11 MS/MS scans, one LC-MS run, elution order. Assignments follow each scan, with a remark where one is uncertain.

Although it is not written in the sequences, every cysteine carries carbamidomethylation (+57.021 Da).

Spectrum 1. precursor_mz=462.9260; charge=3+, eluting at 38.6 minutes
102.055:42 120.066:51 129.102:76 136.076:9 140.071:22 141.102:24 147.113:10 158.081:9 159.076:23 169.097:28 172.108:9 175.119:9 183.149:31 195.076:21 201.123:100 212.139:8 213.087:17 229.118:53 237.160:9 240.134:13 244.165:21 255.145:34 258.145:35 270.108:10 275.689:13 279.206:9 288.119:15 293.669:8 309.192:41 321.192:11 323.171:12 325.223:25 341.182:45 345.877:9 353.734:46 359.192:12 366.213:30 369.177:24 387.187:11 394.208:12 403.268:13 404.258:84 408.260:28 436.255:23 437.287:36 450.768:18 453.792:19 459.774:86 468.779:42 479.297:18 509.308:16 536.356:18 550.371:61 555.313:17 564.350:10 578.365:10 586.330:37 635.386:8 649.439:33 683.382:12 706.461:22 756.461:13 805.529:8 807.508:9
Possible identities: none found

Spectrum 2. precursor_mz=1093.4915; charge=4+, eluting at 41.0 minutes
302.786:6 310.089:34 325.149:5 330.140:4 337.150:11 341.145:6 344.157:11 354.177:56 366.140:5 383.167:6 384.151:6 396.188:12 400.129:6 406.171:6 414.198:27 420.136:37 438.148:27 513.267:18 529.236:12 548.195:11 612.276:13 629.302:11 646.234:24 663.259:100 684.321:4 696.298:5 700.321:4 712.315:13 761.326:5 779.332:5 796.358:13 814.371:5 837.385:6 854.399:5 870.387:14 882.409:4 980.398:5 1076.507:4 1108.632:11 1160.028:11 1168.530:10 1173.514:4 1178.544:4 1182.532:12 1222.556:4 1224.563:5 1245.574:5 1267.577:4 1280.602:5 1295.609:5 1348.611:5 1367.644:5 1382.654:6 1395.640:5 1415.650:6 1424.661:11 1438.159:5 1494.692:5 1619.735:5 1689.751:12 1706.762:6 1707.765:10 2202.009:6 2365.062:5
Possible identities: unknown

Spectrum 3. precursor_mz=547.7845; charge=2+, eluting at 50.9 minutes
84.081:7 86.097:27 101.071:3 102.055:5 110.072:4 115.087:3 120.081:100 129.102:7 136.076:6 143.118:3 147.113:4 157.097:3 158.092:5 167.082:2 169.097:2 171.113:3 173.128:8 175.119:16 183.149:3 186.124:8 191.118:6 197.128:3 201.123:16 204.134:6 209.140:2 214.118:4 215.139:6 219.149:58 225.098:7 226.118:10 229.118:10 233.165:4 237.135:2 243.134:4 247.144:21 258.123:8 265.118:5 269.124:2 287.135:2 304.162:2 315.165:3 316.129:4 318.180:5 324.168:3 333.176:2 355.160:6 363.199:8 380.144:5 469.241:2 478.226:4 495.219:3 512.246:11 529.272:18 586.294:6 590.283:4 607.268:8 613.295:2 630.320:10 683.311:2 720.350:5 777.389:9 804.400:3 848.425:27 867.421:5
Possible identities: none found

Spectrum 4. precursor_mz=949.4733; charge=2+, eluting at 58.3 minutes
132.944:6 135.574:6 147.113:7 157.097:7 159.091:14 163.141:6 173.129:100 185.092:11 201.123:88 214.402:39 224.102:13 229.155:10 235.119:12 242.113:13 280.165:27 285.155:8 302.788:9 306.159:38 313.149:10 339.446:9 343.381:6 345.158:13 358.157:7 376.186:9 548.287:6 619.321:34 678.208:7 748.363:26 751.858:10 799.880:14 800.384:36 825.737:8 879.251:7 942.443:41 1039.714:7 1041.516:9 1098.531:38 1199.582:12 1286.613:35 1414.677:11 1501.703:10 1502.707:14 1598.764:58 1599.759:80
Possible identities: no confident match

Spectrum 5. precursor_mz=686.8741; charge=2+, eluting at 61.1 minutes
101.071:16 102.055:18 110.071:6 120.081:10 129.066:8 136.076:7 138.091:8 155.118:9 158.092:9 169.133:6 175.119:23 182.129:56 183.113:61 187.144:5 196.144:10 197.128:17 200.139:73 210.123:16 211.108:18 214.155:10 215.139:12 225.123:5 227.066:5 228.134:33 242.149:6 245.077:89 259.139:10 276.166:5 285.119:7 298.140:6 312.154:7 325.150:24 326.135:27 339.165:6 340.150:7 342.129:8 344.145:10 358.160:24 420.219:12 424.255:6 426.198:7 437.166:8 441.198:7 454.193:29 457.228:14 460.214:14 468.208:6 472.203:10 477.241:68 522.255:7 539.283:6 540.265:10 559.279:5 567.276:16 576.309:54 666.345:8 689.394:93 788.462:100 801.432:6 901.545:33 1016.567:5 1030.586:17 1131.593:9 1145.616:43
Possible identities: none found

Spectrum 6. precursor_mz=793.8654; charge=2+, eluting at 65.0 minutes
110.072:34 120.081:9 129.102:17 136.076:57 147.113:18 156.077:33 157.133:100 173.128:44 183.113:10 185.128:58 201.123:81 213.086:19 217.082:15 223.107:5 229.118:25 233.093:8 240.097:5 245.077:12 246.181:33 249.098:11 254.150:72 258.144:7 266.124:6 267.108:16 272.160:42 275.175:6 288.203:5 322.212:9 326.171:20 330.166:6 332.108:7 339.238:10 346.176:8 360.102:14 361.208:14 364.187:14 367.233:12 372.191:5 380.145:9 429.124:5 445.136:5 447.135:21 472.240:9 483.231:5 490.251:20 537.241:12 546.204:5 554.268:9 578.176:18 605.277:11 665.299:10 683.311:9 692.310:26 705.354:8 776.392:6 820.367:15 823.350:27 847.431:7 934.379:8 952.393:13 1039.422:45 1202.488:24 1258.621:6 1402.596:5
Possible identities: unknown

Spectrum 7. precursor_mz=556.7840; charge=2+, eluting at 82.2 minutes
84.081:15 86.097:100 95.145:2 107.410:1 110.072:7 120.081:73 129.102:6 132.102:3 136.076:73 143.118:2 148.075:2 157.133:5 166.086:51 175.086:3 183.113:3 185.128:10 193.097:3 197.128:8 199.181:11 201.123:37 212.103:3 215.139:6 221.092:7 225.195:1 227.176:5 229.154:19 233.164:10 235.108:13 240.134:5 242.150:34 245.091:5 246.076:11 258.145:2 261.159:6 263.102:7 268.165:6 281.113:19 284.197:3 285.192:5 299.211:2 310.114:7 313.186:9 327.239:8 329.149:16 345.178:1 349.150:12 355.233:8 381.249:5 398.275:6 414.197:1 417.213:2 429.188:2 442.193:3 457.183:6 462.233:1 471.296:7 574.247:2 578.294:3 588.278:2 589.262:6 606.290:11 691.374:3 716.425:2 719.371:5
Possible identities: no confident match

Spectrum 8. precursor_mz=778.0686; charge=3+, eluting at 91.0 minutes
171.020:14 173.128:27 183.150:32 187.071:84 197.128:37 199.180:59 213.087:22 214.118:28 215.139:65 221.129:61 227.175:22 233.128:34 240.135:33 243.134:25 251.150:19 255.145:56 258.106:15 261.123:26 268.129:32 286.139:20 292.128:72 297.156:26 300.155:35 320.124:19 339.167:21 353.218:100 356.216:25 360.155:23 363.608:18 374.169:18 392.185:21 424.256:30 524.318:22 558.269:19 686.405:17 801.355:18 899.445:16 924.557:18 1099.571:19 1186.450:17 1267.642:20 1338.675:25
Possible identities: unassigned

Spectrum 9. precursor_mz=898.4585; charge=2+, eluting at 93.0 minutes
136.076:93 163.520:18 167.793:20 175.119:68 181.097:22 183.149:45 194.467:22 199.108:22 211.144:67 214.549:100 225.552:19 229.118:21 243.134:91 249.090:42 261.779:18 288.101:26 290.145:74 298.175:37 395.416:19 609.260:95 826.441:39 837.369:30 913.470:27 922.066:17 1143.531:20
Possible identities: no confident match

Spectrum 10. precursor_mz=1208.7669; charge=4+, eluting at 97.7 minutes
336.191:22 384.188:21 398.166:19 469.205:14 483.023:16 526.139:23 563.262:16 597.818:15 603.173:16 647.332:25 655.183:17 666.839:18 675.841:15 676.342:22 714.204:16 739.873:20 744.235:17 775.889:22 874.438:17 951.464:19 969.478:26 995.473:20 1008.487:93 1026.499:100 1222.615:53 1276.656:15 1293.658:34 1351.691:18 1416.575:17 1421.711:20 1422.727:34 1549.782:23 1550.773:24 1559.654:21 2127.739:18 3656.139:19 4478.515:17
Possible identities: none found

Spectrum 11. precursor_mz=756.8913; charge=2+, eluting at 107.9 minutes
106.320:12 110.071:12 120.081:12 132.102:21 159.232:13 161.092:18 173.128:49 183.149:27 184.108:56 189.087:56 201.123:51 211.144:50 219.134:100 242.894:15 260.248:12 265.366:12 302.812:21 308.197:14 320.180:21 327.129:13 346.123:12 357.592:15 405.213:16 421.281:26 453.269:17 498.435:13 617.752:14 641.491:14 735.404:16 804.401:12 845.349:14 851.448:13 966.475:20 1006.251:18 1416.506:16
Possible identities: none found

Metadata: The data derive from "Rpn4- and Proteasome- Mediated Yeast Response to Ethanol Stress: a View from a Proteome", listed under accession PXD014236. Sample: Saccharomyces cerevisiae. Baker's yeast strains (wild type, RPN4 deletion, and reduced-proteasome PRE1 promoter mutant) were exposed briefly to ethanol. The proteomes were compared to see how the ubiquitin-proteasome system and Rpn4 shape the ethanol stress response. Recorded for this sample: medium: YPD. Peptides were produced with trypsin as the protease. MS used: Q Exactive HF.